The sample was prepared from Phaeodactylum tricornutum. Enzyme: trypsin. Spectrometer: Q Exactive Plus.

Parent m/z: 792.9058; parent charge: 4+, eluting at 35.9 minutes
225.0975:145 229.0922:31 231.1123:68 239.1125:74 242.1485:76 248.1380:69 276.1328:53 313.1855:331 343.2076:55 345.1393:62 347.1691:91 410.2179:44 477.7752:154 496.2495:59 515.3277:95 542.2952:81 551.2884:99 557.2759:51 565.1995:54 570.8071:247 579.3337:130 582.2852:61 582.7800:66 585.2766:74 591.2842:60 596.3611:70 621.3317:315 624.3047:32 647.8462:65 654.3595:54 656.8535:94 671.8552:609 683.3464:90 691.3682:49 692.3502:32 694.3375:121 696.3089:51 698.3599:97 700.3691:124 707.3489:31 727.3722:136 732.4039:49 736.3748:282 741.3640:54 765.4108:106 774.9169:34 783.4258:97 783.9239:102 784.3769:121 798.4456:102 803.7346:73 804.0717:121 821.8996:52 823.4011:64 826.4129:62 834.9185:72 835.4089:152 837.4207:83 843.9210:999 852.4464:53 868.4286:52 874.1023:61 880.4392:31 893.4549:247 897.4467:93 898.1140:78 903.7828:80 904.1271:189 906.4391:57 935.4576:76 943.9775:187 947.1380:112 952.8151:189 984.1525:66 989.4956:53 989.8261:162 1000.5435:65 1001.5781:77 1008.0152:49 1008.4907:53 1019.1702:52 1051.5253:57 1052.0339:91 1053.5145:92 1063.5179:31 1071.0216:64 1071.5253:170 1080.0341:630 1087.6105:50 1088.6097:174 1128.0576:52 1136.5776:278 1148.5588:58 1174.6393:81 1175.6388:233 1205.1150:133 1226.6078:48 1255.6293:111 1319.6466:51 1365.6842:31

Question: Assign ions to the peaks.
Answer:
343.2076,y3
596.3611,y5
477.7752,y9++
542.2952,y10++
570.8071,y11++
621.3317,y12++
671.8552,y13++
736.3748,y14++
843.9210,y16++
893.4549,y17++
943.9775,y18++
1008.0152,y19++
1051.5253,y20++
1080.0341,y21++
1136.5776,y22++
1205.1150,y23++
803.7346,y23+++
1255.6293,y24++
837.4207,y24+++
1319.6466,y25++
903.7828,y26+++
952.8151,y27+++
1019.1702,y29+++
313.1855,b3
897.4467,b8
692.3502,b13++
579.3337,y5-NH3
727.3722,y14-H2O++
834.9185,y16-H2O++
835.4089,y16-NH3++
935.4576,y18-NH3++
1071.0216,y21-H2O++
1071.5253,y21-NH3++
1128.0576,y22-NH3++
1365.6842,b13-H2O
683.3464,b13-H2O++
239.1125,internal TH
248.1380,internal QF-CO
276.1328,internal QF
345.1393,internal TNE
347.1691,internal AQF
804.0717,y23+++ M+1
1052.0339,y20++ M+1

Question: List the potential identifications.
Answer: LAQFAQTHIGSQTVTNETTGESATVPRPAR
Estimated confidence: near certain
Lower-ranked matches: none
Another precursor seems to contribute: AISHSSGLVTDVGALR, charge 2, m/z 791.93; its peaks: b5 496.2495, y5 515.3277, y11 1087.6105, y12 1174.6393